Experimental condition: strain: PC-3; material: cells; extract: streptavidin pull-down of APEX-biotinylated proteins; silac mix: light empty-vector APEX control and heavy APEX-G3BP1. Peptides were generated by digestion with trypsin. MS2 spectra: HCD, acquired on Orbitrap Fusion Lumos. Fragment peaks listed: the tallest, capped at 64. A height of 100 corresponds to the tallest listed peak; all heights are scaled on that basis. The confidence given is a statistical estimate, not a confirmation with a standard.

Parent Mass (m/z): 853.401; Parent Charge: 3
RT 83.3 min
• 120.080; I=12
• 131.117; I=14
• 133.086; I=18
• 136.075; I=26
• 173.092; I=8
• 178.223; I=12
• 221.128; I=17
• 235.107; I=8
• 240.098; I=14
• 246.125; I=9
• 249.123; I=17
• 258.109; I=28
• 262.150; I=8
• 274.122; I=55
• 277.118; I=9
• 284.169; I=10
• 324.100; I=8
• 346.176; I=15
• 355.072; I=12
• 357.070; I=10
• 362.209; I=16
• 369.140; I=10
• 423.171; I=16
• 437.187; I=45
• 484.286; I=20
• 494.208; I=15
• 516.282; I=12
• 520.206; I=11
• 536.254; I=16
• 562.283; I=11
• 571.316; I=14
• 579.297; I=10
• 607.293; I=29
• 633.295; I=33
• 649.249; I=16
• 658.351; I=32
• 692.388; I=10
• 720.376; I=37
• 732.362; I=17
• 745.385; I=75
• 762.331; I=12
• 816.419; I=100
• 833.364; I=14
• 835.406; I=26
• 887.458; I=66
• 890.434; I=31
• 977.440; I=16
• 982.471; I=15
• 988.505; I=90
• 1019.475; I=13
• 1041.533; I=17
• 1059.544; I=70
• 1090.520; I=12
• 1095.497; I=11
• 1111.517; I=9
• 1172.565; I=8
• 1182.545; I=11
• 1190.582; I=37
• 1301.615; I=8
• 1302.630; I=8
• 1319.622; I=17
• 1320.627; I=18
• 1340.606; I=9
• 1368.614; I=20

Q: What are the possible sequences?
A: LC(cam)YVALDFEQEMATAASSSSLEK(+8)
Confidence: 99%

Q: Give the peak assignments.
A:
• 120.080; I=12 [imm(F)]
• 131.117; I=14 [none]
• 133.086; I=18 [none]
• 136.075; I=26 [imm(Y)]
• 173.092; I=8 [AT internal]
• 178.223; I=12 [none]
• 221.128; I=17 [none]
• 235.107; I=8 [none]
• 240.098; I=14 [EQ-H2O internal]
• 246.125; I=9 [a2]
• 249.123; I=17 [FE-CO internal]
• 258.109; I=28 [EQ internal]
• 262.150; I=8 [none]
• 274.122; I=55 [b2]
• 277.118; I=9 [FE internal]
• 284.169; I=10 [y2]
• 324.100; I=8 [C(cam)Y internal]
• 346.176; I=15 [none]
• 355.072; I=12 [none]
• 357.070; I=10 [none]
• 362.209; I=16 [none]
• 369.140; I=10 [none]
• 423.171; I=16 [C(cam)YV internal]
• 437.187; I=45 [b3]
• 484.286; I=20 [y4]
• 494.208; I=15 [C(cam)YVA internal]
• 516.282; I=12 [none]
• 520.206; I=11 [DFEQ internal]
• 536.254; I=16 [b4]
• 562.283; I=11 [none]
• 571.316; I=14 [y5]
• 579.297; I=10 [a5]
• 607.293; I=29 [b5]
• 633.295; I=33 [none]
• 649.249; I=16 [none]
• 658.351; I=32 [y6]
• 692.388; I=10 [none]
• 720.376; I=37 [b6]
• 732.362; I=17 [none]
• 745.385; I=75 [y7]
• 762.331; I=12 [none]
• 816.419; I=100 [y8]
• 833.364; I=14 [none]
• 835.406; I=26 [b7]
• 887.458; I=66 [y9]
• 890.434; I=31 [none]
• 977.440; I=16 [none]
• 982.471; I=15 [b8]
• 988.505; I=90 [y10]
• 1019.475; I=13 [none]
• 1041.533; I=17 [y11-H2O]
• 1059.544; I=70 [y11]
• 1090.520; I=12 [none]
• 1095.497; I=11 [none]
• 1111.517; I=9 [b9]
• 1172.565; I=8 [y12-H2O]
• 1182.545; I=11 [none]
• 1190.582; I=37 [y12]
• 1301.615; I=8 [y13-H2O]
• 1302.630; I=8 [y13-H2O iso1]
• 1319.622; I=17 [y13]
• 1320.627; I=18 [y13 iso1]
• 1340.606; I=9 [none]
• 1368.614; I=20 [b11]

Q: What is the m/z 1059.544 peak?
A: The peak at m/z 1059.544 is the ion y11, which here means the last 11 residues (ATAASSSSLEK), charge 1+.

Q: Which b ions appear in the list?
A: b2, b3, b4, b5, b6, b7, b8, b9 and b11.